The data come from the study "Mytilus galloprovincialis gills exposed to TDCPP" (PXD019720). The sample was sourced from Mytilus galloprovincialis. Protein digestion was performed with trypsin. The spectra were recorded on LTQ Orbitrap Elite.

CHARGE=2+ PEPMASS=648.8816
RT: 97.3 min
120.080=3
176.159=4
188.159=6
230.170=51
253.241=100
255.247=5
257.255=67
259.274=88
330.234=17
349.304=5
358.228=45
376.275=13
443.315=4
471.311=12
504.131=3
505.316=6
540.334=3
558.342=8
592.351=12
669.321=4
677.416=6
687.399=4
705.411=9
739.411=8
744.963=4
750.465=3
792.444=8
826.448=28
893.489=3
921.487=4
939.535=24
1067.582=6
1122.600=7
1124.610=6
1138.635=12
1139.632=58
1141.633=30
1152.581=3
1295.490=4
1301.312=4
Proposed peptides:
* [+229.1629]-QISFSEK[+229.1629] 99%
Modified residues: a TMT 6/10/11-plex tag on the N-terminus and a TMT 6/10/11-plex tag on K7; Molecular formula: C53[13C]8H99N11[15N]2O17; Calculated monoisotopic mass: 1295.7491 Da; Precursor mass error: -0.3 ppm; Bonds covered: 6 of 6; From protein: Glutathione S-transferase (MGAL_10B042875, A0A8B6BDZ8); Protein's organism: Mytilus galloprovincialis; Precursor neutral mass: 1295.749 Da; Order taken from the database: none
Labelled peaks:
230.170: intact tag
358.228: b1+
826.448: y5+
939.535: y6+
330.234: a1+
376.275: y1+
471.311: b2+
592.351: y3+
705.411: b4+
739.411: y4+
792.444: b5+
558.342: b3+
677.416: a4+
505.316: y2+
921.487: b6+
443.315: a2+
687.399: b4-H2O+
893.489: a6+
540.334: b3-H2O+
120.080: immonium F